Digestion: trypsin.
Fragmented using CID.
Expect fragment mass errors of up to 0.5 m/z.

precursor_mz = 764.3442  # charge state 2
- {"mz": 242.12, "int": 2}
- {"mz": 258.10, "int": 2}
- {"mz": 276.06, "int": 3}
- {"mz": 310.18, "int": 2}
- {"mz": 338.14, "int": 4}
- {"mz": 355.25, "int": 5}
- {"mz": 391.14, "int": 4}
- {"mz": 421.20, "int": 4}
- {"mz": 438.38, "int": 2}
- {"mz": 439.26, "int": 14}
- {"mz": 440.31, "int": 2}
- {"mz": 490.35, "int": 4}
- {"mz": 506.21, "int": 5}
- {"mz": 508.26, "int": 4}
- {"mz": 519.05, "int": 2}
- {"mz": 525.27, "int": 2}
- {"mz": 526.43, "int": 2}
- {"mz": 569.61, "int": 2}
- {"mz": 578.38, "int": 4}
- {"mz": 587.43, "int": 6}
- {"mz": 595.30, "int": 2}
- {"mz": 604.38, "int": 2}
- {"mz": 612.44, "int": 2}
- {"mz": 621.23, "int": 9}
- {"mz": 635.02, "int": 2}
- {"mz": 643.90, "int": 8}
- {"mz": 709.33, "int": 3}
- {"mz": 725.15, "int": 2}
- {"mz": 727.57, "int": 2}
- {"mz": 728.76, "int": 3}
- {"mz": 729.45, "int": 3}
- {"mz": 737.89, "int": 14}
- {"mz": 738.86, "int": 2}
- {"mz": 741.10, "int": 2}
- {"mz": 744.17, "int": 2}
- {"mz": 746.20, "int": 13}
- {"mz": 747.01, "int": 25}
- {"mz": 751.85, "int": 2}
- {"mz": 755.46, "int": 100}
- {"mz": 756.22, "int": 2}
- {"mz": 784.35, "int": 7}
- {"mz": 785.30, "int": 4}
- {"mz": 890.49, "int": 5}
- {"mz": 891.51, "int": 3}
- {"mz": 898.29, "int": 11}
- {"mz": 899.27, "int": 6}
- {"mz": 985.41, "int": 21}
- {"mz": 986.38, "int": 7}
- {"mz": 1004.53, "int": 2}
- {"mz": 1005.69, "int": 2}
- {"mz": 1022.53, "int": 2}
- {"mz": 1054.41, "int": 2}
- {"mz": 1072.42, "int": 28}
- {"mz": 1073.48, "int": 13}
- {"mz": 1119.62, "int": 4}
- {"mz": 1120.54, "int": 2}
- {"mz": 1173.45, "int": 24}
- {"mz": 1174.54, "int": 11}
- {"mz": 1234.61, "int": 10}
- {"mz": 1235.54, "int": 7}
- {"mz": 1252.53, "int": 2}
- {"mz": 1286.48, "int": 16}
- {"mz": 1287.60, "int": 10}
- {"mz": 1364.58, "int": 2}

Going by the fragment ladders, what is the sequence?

In neutral form, the 2+ precursor at m/z 764.3442 has a mass of 1526.674 Da.

From a start of water plus a proton (19.018), the y ions read from the C-terminal end:
y2 276.06: +257.04 = maybe A + W, or C(+57.02) + P, or E + K/Q, or R + T; order not shown
y3 391.14: +115.08 = D
y4 506.21: +115.07 = D
y5 621.23: +115.02 = D
y6 784.35: +163.12 = Y
y7 898.29: +113.94 = N
y8 985.41: +87.12 = S
y9 1072.42: +87.01 = S
y10 1173.45: +101.03 = T
y11 1286.48: +113.03 = L/I
End of the y ladder to MH+: 241.20 = maybe K/Q + L/I; order not shown

b ladder from the N-terminus, baseline proton = 1.007:
b2 242.12: +241.11 = maybe K/Q + L/I; order not shown
b3 355.25: +113.13 = L/I
b ion 1022.53: +667.28 = residues left unassigned
b ion 1252.53: +230.00 = maybe D + D, or E + T, or M + V; order not shown
Remainder from the last b ion to MH+ minus water: 257.14 = maybe A + W, or C(+57.02) + P, or E + K/Q, or R + T; order not shown

Sequence with mass gaps: <gap 241.11>LTSSNYDDD<gap 257.04>. I and L are not distinguished.

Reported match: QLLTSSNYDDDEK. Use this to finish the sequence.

The gap of 241.11 is QL, calculated 241.143.
The gap of 257.04 is EK, calculated 257.138.
Total: 1526.674 Da calculated, 1526.674 Da from the precursor.

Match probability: 0.99
Annotation:
755.46  prec-H2O++
1072.42  y9
1173.45  y10
985.41  y8
1286.48  y11
439.26  b4-NH3
1073.48  y9 isotope
1174.54  y10 isotope
898.29  y7
1234.61  b11-H2O
1287.60  y11 isotope
621.23  y5
643.90  y11++
784.35  y6
986.38  y8 isotope
899.27  y7 isotope
587.43  y10++
890.49  b8-NH3
506.21  y4
355.25  b3
391.14  y3
338.14  b3-NH3
1119.62  b10-H2O
785.30  y6 isotope
276.06  y2
891.51  b8-NH3 isotope
525.27  b5-H2O
258.10  y2-H2O
1364.58  b12-NH3
612.44  b6-H2O
438.38  b4-H2O
242.12  b2
1252.53  b11
440.31  b4-NH3 isotope
1054.41  y9-H2O
1022.53  b9